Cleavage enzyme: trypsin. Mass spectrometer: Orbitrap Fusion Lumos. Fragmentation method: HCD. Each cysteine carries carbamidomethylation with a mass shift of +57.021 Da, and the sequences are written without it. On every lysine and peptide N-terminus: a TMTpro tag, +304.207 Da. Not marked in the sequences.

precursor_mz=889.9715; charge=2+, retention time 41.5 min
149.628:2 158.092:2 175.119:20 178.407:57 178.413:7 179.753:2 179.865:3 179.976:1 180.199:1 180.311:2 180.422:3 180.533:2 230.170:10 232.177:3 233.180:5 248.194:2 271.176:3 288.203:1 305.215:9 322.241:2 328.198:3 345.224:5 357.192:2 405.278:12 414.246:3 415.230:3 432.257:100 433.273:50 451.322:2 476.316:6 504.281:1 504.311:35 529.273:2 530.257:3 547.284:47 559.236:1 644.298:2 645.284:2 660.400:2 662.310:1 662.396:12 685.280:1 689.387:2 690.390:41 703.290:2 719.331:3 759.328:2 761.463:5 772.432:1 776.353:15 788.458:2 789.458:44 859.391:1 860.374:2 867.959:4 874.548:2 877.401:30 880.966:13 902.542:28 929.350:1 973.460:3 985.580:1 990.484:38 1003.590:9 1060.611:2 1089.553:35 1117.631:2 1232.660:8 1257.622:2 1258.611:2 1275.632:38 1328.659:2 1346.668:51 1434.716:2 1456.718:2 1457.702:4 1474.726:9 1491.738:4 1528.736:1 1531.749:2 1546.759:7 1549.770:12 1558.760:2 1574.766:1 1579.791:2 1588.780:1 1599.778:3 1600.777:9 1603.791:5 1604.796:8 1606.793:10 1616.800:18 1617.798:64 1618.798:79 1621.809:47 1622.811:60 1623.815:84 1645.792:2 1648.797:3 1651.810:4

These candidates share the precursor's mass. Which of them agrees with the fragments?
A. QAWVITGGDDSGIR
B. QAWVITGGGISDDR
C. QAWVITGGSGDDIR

QAWVITGGDDSGIR, choice A. b and y ion matches: 24 for A, 18 for B and 20 for C.

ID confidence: very strong
Matched peaks: 432.26 -> y4 | 1346.67 -> y13 | 433.27 -> b1 | 547.28 -> y5 | 789.46 -> b4 | 690.39 -> b3 | 990.48 -> y10 | 1275.63 -> y12 | 1089.55 -> y11 | 504.31 -> b2 | 877.40 -> y9 | 902.54 -> b5 | 175.12 -> y1 | 776.35 -> y8 | 880.97 -> precursor-H2O++ | 405.28 -> a1 | 662.40 -> a3 | 1003.59 -> b6 | 305.22 -> whole tag | 1232.66 -> b9 | 476.32 -> a2 | 761.46 -> a4 | 345.22 -> y3 | 1491.74 -> b12 | 719.33 -> y7 | 530.26 -> y5-NH3 | 415.23 -> y4-NH3 | 328.20 -> y3-NH3 | 414.25 -> y4-H2O | 973.46 -> y10-NH3 | 271.18 -> y2-NH3 | 1328.66 -> y13-H2O | 860.37 -> y9-NH3 | 529.27 -> y5-H2O | 759.33 -> y8-NH3 | 1434.72 -> b11 | 645.28 -> y6-NH3 | 158.09 -> y1-NH3 | 1060.61 -> b7 | 1117.63 -> b8 | 644.30 -> y6-H2O | 357.19 -> int. AWV | 1258.61 -> y12-NH3 | 874.55 -> a5 | 1257.62 -> y12-H2O | 662.31 -> y6 | 859.39 -> y9-H2O | 288.20 -> y2 | 985.58 -> b6-H2O | 772.43 -> b4-NH3